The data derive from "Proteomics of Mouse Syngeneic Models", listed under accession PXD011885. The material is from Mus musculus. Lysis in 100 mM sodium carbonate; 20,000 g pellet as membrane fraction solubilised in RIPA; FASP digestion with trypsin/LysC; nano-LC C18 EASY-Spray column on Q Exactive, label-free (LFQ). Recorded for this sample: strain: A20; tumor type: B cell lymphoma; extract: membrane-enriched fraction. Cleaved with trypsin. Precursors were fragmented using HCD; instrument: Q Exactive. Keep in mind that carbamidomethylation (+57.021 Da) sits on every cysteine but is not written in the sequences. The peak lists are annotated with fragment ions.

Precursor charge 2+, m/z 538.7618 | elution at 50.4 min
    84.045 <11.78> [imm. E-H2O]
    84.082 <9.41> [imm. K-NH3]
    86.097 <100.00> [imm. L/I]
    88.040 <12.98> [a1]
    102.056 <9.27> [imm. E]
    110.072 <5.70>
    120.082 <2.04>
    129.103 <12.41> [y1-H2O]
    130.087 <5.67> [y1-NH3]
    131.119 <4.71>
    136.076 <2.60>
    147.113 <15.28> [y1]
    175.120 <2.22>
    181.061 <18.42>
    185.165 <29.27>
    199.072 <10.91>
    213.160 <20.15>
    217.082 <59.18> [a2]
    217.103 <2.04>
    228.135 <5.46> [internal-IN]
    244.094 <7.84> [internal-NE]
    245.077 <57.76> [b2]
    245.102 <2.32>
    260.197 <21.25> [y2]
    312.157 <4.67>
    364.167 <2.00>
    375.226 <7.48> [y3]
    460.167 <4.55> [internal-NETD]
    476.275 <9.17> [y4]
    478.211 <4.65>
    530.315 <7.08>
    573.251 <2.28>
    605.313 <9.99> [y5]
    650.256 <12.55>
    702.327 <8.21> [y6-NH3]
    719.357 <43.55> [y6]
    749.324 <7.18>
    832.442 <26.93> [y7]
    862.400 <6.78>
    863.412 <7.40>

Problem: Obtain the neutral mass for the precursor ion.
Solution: With 1.00728 as the proton mass, (m/z − 1.00728) × 2 = 1075.509 Da.

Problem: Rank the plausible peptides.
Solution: DEINETDLK - 0.99

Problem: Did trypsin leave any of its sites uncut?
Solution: None present.